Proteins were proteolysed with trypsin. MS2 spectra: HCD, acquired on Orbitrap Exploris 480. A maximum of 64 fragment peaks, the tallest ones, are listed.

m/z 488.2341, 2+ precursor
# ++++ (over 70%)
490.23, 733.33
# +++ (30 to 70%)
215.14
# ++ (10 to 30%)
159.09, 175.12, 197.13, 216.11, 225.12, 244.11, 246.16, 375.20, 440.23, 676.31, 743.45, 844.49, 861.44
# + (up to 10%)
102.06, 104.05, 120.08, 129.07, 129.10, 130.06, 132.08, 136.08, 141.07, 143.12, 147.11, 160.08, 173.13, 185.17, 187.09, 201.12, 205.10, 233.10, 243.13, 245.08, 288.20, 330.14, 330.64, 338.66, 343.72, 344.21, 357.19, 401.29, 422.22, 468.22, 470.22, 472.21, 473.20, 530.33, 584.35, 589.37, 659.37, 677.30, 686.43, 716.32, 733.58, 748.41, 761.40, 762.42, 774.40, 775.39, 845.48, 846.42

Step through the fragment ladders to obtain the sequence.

Given a precursor m/z of 488.2341 and a charge of 2+, the neutral mass equals 974.454 Da.

y series, read from the C-terminus, starting from water plus a proton (19.018):
y1 175.12: +156.10 = R
y2 246.16: +71.04 = A
y3 375.20: +129.04 = E
y4 490.23: +115.03 = D
y5 676.31: +186.08 = W
y6 733.33: +57.02 = G
y7 846.42: +113.09 = L/I
From the last y ion to the whole peptide (MH+): 129.04 = E

So the match is ELGWDEAR, and its mass works out to 974.446 Da. These steps cannot tell L from I.

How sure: confident
Peaks accounted for: {"102.06": "a1", "159.09": "W immonium", "175.12": "y1", "215.14": "a2", "216.11": "int(GW-CO)", "225.12": "b2-H2O", "243.13": "b2", "244.11": "int(GW)", "245.08": "int(DE)", "246.16": "y2", "330.14": "y5-NH3++", "338.66": "y5++", "357.19": "y3-H2O", "375.20": "y3", "468.22": "b4-H2O", "473.20": "y4-NH3", "490.23": "y4", "676.31": "y5", "733.33": "y6", "846.42": "y7"}